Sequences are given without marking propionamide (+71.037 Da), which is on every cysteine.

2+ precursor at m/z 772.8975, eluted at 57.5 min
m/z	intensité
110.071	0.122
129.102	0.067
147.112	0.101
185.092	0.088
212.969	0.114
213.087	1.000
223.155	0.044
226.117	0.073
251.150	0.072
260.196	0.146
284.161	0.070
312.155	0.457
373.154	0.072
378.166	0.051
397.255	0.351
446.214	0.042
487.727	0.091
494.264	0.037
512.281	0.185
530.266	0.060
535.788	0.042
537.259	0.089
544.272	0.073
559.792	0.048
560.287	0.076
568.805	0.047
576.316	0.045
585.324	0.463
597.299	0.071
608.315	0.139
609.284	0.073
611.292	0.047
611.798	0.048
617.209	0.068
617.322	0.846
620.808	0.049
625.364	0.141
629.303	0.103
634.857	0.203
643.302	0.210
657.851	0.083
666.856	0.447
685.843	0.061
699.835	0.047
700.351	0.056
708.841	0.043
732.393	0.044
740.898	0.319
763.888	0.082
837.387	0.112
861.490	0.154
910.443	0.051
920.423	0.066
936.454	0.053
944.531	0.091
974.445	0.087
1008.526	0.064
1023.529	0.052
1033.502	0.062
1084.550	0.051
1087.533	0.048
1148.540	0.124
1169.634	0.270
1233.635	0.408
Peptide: PDVPQM[+15.9949]HVIDHIK (99%)
Explained intensity: 82% | Backbone bonds with an ion: 9 of 12 | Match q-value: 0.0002 | Observed mass: 1543.780 Da | Order not shown by the fragments: P1-D2, P4-Q5, H7-V8
Annotation:
| m/z | ion |
|---|---|
| 213.087 | b_2+ |
| 617.322 | y_10++ |
| 585.324 | y_10-CH4SO++ |
| 312.155 | b_3+ |
| 666.856 | y_11++ |
| 1233.635 | y_10+ |
| 397.255 | y_3+ |
| 740.898 | parent-CH4SO++ |
| 1169.634 | y_10-CH4SO+ |
| 643.302 | b_11++ |
| 634.857 | y_11-CH4SO++ |
| 512.281 | y_4+ |
| 861.490 | y_7+ |
| 260.196 | y_2+ |
| 625.364 | y_5+ |
| 608.315 | y_10-H2O++ |
| 1148.540 | b_10+ |
| 110.071 | imm H |
| 147.112 | y_1+ |
| 944.531 | y_8-CH4SO+ |
| 537.259 | b_5+ |
| 185.092 | a_2+ |
| 657.851 | y_11-H2O++ |
| 763.888 | parent-H2O++ |
| 560.287 | y_9-NH3++ |
| 226.117 | internal-PQ |
| 609.284 | internal-PQM[+15.9949]HV |
| 373.154 | internal-PQM[+15.9949] |
| 251.150 | internal-HI |
| 284.161 | a_3+ |
| 129.102 | y_1-H2O+ |
| 920.423 | b_8+ |
| 1008.526 | y_8+ |
| 1033.502 | b_9+ |
| 559.792 | y_9-H2O++ |
| 699.835 | b_12++ |
| 223.155 | internal-HI-CO |
| 494.264 | y_4-H2O+ |

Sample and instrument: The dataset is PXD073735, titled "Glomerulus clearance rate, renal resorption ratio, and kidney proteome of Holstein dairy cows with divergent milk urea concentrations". Organism: Bos taurus. Cleaved with trypsin. For these measurements the instrument was Q Exactive HF.